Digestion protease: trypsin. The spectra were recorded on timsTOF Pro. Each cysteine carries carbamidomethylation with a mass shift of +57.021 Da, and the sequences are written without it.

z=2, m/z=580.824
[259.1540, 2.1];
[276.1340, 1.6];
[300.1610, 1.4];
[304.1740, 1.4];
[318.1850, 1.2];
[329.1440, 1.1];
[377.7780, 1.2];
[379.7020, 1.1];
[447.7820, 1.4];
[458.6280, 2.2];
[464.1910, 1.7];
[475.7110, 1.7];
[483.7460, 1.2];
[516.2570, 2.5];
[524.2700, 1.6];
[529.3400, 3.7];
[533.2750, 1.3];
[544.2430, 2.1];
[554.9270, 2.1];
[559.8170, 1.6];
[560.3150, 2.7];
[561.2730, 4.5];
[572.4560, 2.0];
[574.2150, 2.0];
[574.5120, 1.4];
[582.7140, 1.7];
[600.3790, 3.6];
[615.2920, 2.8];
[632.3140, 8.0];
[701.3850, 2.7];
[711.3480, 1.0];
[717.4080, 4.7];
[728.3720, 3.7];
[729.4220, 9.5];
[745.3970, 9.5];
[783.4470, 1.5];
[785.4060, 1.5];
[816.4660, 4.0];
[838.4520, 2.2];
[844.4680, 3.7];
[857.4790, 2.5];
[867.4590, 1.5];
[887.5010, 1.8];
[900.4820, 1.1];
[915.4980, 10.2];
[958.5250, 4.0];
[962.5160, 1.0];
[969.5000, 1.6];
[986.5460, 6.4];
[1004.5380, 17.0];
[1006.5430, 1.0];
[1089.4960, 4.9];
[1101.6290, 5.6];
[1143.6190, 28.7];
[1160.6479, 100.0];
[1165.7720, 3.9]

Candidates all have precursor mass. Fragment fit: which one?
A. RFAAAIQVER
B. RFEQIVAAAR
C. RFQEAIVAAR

RFQEAIVAAR, option C. Series b and y, matched ions: 4 for A, 8 for B and 12 for C.

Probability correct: 99%
Peak annotations: y3-NH3 at 300.1610, b2 at 304.1740, internal QEA at 329.1440, y5 at 529.3400, b4-NH3 at 544.2430, b4 at 561.2730, y6 at 600.3790, b5-NH3 at 615.2920, b5 at 632.3140, b6-NH3 at 728.3720, y7 at 729.4220, b6 at 745.3970, a7 at 816.4660, b7 at 844.4680, y8 at 857.4790, a8 at 887.5010, b8 at 915.4980, b9-NH3 at 969.5000, b9 at 986.5460, y9 at 1004.5380, p at 1160.6479